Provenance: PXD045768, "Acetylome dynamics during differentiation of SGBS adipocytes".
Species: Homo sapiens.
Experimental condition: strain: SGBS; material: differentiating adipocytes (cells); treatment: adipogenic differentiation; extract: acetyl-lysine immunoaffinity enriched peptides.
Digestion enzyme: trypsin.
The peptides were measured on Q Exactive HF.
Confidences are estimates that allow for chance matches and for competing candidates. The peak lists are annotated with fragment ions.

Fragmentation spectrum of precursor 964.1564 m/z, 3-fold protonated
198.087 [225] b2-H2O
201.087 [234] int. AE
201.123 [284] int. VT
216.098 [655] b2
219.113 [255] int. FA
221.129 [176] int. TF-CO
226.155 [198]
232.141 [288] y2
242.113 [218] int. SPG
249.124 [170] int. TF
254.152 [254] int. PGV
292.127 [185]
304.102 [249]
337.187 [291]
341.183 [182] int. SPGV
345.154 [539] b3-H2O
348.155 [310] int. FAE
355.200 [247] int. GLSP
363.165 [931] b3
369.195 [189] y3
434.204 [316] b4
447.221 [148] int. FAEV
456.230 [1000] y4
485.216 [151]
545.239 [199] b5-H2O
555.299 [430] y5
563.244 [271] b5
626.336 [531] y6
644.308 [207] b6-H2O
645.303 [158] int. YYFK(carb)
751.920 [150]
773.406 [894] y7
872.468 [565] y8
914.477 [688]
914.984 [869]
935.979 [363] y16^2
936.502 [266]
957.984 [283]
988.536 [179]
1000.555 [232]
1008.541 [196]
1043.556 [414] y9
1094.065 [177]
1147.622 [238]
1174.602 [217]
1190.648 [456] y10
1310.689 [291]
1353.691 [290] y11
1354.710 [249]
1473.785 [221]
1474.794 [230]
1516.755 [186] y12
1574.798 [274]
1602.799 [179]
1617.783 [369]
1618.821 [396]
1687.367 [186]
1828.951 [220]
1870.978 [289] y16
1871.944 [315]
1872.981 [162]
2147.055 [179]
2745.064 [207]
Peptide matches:
#1 NTFAEVTGLSPGVTYYFK(carb)VFAVSHGR (very likely, 90%)
PTMs: carbamylation on K18
Precursor mass error: +0.8 ppm
Share of listed intensity explained: 60%
From protein: Fibronectin (FN1, P02751)
Neutral mass: 2889.447 Da